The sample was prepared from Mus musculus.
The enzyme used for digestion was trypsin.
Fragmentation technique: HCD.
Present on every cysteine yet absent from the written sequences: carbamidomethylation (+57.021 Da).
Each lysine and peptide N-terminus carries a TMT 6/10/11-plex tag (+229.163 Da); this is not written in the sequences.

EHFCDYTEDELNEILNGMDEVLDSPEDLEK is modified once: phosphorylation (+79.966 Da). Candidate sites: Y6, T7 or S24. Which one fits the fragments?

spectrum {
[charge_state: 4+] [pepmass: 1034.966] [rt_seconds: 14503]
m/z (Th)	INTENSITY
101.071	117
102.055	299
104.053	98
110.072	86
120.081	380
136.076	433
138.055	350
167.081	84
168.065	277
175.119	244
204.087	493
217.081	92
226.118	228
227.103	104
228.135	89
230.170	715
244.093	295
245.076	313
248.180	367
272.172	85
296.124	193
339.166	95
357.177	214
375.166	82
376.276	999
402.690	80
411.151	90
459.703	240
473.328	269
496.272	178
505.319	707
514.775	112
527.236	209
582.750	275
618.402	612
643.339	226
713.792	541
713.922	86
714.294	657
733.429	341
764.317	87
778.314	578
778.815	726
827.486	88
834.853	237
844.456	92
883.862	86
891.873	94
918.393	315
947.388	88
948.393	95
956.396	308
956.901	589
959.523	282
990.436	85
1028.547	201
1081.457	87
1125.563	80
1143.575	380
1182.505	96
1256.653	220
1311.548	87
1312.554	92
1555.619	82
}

Placement on S24 fits b9++ at 713.792, b10++ at 778.314 and b13++ at 956.396; placement on T7 does not. Localization to S24 is in line with b9++ at 713.792, b10++ at 778.314 and b13++ at 956.396; localization to Y6 is not. The residue carrying it is S24: EHFCDYTEDELNEILNGMDEVLDS[+79.9663]PEDLEK.

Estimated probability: 99%
What each peak is:
376.28,y1
778.82,b10++ isotope
230.17,tag ion
505.32,y2
714.29,b9++ isotope
618.40,y3
956.90,b13++ isotope
778.31,b10++
713.79,b9++
136.08,imm(Y)
120.08,imm(F)
1143.58,y8-H3PO4
733.43,y4
918.39,b5
245.08,internal ED
956.40,b13++
102.06,imm(E)
244.09,internal NE
959.52,y6
582.75,b7-H2O++
459.70,b5++
834.85,b11++
643.34,b3
1256.65,y9-H3PO4
357.18,internal ELN
1028.55,y7-H3PO4
496.27,b2
514.78,y7-H3PO4++
227.10,internal PE
104.05,imm(M)
1182.51,b7
339.17,internal ELN-H2O
891.87,b12++
217.08,internal ED-CO
844.46,y5-H2O
1312.55,b8 isotope
228.14,internal LN
947.39,b13-H2O++
1081.46,b6
1311.55,b8
110.07,imm(H)
1555.62,b10